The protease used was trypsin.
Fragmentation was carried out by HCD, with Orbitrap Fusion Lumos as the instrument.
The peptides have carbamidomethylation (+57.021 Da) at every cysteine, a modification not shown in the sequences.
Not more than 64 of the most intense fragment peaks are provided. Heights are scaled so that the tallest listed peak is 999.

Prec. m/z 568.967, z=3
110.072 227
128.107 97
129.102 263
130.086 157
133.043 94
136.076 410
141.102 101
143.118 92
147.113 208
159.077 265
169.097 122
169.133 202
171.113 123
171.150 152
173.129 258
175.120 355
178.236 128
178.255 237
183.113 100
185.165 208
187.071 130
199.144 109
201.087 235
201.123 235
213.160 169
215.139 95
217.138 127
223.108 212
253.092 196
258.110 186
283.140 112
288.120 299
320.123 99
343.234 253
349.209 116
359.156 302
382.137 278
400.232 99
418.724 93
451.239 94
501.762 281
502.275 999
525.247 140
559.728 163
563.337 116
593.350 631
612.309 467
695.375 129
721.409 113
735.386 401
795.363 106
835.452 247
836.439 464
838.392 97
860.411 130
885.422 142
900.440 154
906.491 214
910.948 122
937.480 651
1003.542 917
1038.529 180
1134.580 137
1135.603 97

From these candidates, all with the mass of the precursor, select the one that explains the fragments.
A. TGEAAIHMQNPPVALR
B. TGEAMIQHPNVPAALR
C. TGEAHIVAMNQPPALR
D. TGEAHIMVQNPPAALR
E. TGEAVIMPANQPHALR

The peptide is TGEAVIMPANQPHALR (E).

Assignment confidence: very strong
Peak annotations: {"110.072": "imm H", "159.077": "b2", "175.120": "y1", "258.110": "internal GEA", "283.140": "internal PAN", "288.120": "b3", "359.156": "b4", "502.275": "y9(2+)", "593.350": "y5", "721.409": "y6", "835.452": "y7", "906.491": "y8", "1003.542": "y9", "1134.580": "y10"}